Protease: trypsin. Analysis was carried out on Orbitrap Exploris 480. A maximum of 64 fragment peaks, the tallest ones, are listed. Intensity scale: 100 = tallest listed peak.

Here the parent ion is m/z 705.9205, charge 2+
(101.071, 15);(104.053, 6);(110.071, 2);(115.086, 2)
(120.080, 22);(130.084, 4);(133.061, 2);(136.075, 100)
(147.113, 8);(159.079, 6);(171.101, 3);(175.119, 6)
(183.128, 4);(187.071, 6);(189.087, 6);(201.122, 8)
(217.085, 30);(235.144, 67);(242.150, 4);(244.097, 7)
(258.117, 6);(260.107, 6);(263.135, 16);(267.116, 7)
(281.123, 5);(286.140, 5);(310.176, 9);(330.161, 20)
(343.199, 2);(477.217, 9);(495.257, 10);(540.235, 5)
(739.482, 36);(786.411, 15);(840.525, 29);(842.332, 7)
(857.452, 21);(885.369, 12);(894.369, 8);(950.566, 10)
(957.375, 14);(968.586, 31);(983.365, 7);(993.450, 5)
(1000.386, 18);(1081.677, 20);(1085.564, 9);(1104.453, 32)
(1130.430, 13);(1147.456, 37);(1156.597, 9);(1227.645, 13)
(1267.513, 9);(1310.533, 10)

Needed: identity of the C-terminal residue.
Arginine, written R.

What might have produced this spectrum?
SEILQTPIQLIR [high]

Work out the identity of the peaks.
101.071,immonium Q
175.119,y1
189.087,a2
217.085,b2
330.161,b3
343.199,internal LQT
739.482,y6
840.525,y7
950.566,y8-H2O
968.586,y8
1081.677,y9

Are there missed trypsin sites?
The peptide contains none.